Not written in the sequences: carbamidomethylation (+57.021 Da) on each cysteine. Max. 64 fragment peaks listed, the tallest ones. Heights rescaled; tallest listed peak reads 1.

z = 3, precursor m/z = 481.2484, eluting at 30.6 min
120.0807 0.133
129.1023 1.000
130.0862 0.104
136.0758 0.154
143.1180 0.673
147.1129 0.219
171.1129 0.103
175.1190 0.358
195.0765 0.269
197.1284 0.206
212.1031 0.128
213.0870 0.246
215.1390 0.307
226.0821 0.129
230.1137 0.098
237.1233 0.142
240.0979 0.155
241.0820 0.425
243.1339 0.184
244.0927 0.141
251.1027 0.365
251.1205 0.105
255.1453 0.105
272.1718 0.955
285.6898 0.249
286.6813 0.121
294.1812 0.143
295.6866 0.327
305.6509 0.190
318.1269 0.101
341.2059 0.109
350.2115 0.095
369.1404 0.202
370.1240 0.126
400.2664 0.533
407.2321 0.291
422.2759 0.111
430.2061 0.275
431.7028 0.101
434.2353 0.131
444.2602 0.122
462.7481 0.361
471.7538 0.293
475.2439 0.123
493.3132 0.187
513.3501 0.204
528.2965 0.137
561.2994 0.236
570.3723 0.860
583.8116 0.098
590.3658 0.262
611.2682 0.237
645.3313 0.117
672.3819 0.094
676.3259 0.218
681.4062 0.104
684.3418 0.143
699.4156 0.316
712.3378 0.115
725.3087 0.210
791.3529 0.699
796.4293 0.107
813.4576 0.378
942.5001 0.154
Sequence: QEELENEGLKPR
Certainty: confident, 99%
PTMs: none | Protein: PR domain zinc finger protein 2 (PRDM2, Q13029) | Residues: 1102-1113 | Protein's organism: Homo sapiens | Measured neutral mass: 1440.723 Da | Order not fixed by the main ion series: Q1-E3
Peak assignments:
143.1180	GL-CO internal
171.1129	GL internal
175.1190	y1
215.1390	EL-CO internal
226.0821	EN-H2O internal
230.1137	a2
240.0979	b2-H2O
241.0820	b2-NH3
243.1339	EL internal
244.0927	EN internal
255.1453	y2-NH3
272.1718	y2
285.6898	y5²⁺
341.2059	y6-H2O²⁺
350.2115	y6²⁺
369.1404	b3-H2O
370.1240	b3-NH3
400.2664	y3
407.2321	y7²⁺
462.7481	y8-H2O²⁺
471.7538	y8²⁺
475.2439	p-H2O³⁺
513.3501	y4
528.2965	y9²⁺
570.3723	y5
583.8116	y10-H2O²⁺
611.2682	b5-H2O
681.4062	y6-H2O
699.4156	y6
725.3087	b6-H2O
796.4293	y7-NH3
813.4576	y7
942.5001	y8

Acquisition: Species of origin: Homo sapiens. Proteins were digested with trypsin. Fragmentation = HCD.